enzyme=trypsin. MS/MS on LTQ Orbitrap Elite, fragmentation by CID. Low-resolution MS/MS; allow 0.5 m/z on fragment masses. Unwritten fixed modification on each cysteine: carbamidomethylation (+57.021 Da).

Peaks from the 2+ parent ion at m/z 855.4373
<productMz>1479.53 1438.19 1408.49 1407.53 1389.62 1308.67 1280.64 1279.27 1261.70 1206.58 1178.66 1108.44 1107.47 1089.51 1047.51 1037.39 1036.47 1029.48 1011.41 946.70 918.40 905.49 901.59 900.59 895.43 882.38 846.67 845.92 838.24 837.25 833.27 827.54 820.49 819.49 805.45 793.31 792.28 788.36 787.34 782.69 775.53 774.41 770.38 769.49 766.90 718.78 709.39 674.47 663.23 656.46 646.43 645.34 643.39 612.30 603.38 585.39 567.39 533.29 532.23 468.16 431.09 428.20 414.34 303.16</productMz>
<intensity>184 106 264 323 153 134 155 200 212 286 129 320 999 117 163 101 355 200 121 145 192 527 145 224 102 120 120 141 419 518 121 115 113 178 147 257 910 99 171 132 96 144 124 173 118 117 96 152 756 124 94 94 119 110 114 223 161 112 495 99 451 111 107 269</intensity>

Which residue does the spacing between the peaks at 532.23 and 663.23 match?
The match is methionine (M): gap 131.00, residue mass 131.04.

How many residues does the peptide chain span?
Peptide length = 16 residues.

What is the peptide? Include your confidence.
TSITTVAMLEMTQAGR (confidence 0.99)

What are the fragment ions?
{"303.16": "y3 +AGR", "431.09": "y4 +Q", "532.23": "y5 +T", "663.23": "y6 +M", "792.28": "y7 +E", "905.49": "y8 +L", "1036.47": "y9 +M", "1107.47": "y10 +A", "1206.58": "y11 +V", "603.38": "b6", "674.47": "b7 +A", "805.45": "b8 +M", "918.40": "b9 +L", "1047.51": "b10 +E", "1178.66": "b11 +M", "1407.53": "b13 +TQ", "1089.51": "y10-H2O", "585.39": "b6-H2O", "787.34": "b8-H2O", "1029.48": "b10-H2O", "1389.62": "b13-H2O", "533.29": "y5 M+1", "788.36": "b8-H2O M+1", "793.31": "y7 M+1", "1037.39": "y9 M+1", "1108.44": "y10 M+1"}

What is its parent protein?
Uncharacterized protein YjaG (yjaG, P32680), residues 122 to 137.

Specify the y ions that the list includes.
y3, y4, y5, y6, y7, y8, y9, y10 and y11.

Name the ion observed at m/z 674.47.
m/z 674.47, ion b7, the first 7 residues (TSITTVA), charge 1+.